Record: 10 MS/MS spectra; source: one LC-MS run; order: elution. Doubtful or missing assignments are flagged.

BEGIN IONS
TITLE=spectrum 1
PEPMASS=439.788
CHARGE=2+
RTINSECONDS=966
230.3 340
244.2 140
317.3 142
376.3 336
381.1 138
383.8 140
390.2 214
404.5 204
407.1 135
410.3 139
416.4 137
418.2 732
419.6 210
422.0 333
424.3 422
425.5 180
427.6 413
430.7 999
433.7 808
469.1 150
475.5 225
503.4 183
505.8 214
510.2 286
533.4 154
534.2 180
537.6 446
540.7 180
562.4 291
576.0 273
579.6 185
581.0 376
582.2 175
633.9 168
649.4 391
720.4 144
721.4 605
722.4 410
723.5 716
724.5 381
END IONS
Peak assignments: no assignments
Candidate: not identified

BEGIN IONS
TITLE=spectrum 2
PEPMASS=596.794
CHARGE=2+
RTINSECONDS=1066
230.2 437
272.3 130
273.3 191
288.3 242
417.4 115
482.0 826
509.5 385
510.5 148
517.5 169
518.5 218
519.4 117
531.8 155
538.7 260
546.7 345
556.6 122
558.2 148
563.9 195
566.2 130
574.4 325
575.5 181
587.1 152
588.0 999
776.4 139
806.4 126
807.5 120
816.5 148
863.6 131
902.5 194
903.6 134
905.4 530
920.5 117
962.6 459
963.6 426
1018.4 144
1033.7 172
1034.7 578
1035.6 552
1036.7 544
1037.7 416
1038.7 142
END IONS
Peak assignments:
- y2+, 288.3
- y3+, 417.4
- y4+, 546.7
- b2+, 518.5
- b4+, 776.4
- b5+, 905.4
- b6+, 1018.4
- p-H2O++, 588.0
Candidate: (tmt)-C(cam)QEEELR, 60%

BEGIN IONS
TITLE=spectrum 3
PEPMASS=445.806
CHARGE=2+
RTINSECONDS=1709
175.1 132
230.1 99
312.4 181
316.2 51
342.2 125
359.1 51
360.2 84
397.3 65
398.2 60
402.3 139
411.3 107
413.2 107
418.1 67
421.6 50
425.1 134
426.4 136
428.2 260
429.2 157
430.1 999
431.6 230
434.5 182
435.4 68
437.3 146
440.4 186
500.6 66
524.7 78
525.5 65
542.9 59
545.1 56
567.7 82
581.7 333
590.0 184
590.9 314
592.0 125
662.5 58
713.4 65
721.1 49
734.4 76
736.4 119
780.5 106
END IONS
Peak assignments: no assignments
Candidate: no confident match

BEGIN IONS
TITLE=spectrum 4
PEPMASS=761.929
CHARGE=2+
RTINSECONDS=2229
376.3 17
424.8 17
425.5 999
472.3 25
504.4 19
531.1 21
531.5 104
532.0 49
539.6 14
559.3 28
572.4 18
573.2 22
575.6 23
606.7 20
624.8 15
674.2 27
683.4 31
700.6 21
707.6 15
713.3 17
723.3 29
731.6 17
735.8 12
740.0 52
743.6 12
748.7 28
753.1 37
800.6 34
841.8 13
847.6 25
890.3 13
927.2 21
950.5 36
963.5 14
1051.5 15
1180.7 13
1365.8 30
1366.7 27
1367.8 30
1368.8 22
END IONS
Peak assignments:
- y1+, 376.3
- y6+, 950.5
- b2+, 472.3
- b3+, 573.2
- p-H2O++, 753.1
Candidate: (tmt)-IETPQGEYK(tmt), 70%

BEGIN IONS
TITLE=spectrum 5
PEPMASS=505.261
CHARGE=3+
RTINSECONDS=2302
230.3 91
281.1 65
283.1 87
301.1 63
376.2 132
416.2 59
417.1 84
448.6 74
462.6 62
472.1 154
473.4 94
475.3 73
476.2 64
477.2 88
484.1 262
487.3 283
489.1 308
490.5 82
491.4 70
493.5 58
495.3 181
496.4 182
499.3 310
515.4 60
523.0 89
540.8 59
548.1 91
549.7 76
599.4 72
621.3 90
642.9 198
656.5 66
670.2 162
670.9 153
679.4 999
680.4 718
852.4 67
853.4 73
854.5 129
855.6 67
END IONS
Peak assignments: no assignments
Candidate: no confident match

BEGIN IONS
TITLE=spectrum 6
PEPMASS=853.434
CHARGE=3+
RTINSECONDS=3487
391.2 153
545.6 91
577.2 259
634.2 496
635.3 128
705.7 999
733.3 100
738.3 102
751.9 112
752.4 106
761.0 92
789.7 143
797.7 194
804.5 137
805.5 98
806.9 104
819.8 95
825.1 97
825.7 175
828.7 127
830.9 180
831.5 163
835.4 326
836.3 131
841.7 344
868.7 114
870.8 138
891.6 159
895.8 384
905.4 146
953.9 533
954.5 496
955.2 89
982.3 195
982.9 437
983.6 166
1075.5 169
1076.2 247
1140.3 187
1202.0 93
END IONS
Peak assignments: no assignments
Candidate: no peptide assigned

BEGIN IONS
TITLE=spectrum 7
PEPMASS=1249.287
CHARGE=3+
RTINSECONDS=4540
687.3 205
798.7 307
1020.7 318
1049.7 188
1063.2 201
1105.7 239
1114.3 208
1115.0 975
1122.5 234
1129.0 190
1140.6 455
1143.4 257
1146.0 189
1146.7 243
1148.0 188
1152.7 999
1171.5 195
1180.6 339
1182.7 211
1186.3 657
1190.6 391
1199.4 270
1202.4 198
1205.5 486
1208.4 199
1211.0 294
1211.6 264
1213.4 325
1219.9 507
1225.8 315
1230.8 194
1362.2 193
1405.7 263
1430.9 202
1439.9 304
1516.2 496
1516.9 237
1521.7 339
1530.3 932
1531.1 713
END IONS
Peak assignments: no assignments
Candidate: not identified

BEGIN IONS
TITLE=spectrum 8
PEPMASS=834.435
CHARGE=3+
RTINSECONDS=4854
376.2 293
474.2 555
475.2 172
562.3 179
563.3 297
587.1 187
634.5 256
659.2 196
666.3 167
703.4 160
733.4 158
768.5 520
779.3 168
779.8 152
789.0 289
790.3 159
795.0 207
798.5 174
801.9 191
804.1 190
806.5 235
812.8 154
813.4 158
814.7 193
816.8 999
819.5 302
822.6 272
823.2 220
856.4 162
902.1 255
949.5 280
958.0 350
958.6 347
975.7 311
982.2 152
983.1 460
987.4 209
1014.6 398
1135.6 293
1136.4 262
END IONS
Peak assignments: no assignments
Candidate: unidentified

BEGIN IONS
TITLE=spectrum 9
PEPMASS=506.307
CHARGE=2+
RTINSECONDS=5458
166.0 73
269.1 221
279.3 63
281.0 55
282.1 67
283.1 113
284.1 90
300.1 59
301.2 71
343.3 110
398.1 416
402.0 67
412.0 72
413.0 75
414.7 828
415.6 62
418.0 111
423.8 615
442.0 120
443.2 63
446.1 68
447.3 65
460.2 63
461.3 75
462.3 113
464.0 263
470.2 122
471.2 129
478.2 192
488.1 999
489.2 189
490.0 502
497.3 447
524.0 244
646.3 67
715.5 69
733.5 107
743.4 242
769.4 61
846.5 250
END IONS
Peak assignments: no assignments
Candidate: not identified

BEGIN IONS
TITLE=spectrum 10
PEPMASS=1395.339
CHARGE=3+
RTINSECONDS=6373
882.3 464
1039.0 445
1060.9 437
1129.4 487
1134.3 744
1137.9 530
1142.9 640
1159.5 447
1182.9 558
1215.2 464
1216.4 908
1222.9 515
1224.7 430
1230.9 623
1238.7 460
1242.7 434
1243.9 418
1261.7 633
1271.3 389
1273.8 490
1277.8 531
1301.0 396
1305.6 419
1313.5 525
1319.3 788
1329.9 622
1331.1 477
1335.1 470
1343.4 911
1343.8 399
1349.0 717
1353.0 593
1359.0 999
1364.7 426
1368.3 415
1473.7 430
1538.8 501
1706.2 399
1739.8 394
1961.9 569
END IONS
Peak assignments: no assignments
Candidate: none found

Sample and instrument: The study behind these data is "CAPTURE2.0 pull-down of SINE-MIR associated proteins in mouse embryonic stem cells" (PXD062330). Organism of origin: Mus musculus. CAPTURE2.0 biotin pull-down eluates digested on S-Trap micro columns, TMTsixplex labelled and pooled; nanoLC on ACQUITY BEH C18 column coupled to Orbitrap Eclipse Tribrid, LC-MS/MS. The sample: strain: embryonic stem cells; material: cells; extract: CAPTURE2.0 biotin pull-down (biotinylated dCas9 with MIR-targeting sgRNAs). Protein digestion was performed with trypsin. For these measurements the instrument was Orbitrap Eclipse and fragmentation was done by CID. Low-resolution MS/MS; allow 0.5 m/z on fragment masses.